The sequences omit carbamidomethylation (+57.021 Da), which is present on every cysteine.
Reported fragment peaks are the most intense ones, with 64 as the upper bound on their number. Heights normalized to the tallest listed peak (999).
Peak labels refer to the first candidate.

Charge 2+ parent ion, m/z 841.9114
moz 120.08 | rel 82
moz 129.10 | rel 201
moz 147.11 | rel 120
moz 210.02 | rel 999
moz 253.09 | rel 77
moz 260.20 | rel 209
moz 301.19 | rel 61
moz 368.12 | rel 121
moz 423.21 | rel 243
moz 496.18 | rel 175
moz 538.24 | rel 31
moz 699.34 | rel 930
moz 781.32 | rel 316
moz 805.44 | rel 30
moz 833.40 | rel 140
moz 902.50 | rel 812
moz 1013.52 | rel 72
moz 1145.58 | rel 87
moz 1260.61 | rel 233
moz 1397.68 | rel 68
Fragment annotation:
- 147.11: y_1
- 260.20: y_2
- 805.44: y_7
- 902.50: y_8
- 1145.58: y_10
- 1260.61: y_11
- 1397.68: y_12
- 699.34: y_12++
- 423.21: b_3
- 538.24: b_4
- 781.32: b_6
- 129.10: y_1-H2O
- 1013.52: y_9-NH3
- 833.40: parent-NH3++
- 253.09: internal HD
- 368.12: internal HDD
- 496.18: internal HDDQ
- 120.08: imm(F)
Potential peptides:
#1 WVHDDQPPATFELK (confidence 99%)
PTMs: none
Error: -1.1 ppm
Matched intensity: 79%
Bond coverage: 7 of 13
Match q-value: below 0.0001
Protein match: DUF945 domain-containing protein (PP_1230, Q88NH9)
Taxon: Pseudomonas putida
Order taken from the database: W1-V2, D5-Q6, P8-E12

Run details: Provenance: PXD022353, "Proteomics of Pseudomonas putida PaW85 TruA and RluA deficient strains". Taxonomy: Pseudomonas putida KT2440. Protease used: trypsin. Tandem mass spectra were obtained on LTQ Orbitrap XL.